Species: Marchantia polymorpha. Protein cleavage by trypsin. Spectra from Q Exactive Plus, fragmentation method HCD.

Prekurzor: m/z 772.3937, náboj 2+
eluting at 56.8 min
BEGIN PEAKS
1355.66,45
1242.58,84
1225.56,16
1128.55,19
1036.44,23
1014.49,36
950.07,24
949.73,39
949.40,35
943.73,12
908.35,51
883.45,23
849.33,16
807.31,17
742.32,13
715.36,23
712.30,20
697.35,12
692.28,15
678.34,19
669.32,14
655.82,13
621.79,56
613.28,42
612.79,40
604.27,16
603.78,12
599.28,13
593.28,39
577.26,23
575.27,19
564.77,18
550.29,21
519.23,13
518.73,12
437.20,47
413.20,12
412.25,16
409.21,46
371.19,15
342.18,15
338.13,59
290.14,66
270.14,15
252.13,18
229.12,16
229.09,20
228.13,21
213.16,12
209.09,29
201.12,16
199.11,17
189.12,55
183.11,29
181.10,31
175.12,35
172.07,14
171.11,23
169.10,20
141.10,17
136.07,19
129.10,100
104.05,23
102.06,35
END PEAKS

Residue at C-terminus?
A, alanine.

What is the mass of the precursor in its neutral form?
In daltons, 1542.773, from (m/z − 1.00728) × 2.

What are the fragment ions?
mz,ion
102.06,immonium E
104.05,immonium M
171.11,y2-18
189.12,y2
228.13,internal-GGL
229.09,internal-NGG
342.18,internal-NGGL
412.25,b4
413.20,internal-PSVE
564.77,b11^2
593.28,b12^2
612.79,b13-18^2
613.28,b13-17^2
621.79,b13^2
669.32,b14-18^2
678.34,b14^2
697.35,b7-18
715.36,b7
883.45,b9
1014.49,b10
1128.55,b11
1225.56,b13-17
1242.58,b13
1355.66,b14

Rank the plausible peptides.
KPSVESSPAMNGGLVA
Confidence: secure, 99%

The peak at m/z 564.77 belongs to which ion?
m/z 564.77: b11^2, the first 11 residues (KPSVESSPAMN), charge 2+.

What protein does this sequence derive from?
Hydroxymethylglutaryl-CoA synthase (Mp_4g22640, A0AAF6BCQ0), residues 453 to 468.

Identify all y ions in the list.
y2.